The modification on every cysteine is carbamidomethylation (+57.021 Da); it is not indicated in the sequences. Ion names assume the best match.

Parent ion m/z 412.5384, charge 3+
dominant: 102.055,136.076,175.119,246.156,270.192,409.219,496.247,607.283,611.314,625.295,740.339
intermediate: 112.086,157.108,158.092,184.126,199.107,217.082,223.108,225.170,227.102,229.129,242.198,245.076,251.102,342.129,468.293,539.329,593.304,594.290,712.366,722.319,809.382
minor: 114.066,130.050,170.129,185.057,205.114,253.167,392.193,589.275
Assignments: y1 +R = 175.119, y2 +A = 246.156, y3 +Y = 409.219, y3++ = 205.114, y4 +S = 496.247, y5 +E = 625.295, b2 +RL = 270.192, b3++ +P = 184.126, b5 +ED = 611.314, y1-H2O = 157.108, y1-NH3 = 158.092, y2-NH3 = 229.129, y3-NH3 = 392.193, y5-H2O = 607.283, b2-NH3 = 253.167, b5-H2O = 593.304, b5-NH3 = 594.290, b7-H2O = 809.382, a2 = 242.198, int(PE-CO) = 199.107, int(ES) = 217.082, int(SY-CO) = 223.108, int(PE) = 227.102, int(ED) = 245.076, int(SY) = 251.102, int(PED) = 342.129, imm(E) = 102.055, imm(R-NH3) = 112.086, imm(Y) = 136.076
Match: RLPEDESYAR
Probability: 0.99
Close rivals: n/a
Modifications: none | Calculated monoisotopic mass: 1234.5942 Da | Cleavages seen: 7 of 9 | Protein match: Cytochrome b-c1 complex subunit 7, mitochondrial (QCR7, P00128) | Residues: 62-71 | Observed mass: 1234.593 Da

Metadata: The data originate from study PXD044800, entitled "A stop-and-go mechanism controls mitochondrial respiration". The sample was prepared from Saccharomyces cerevisiae. Conditions of this sample: material: mitochondria. The protein sample was treated with trypsin for digestion. MS/MS acquired on Orbitrap Exploris 480.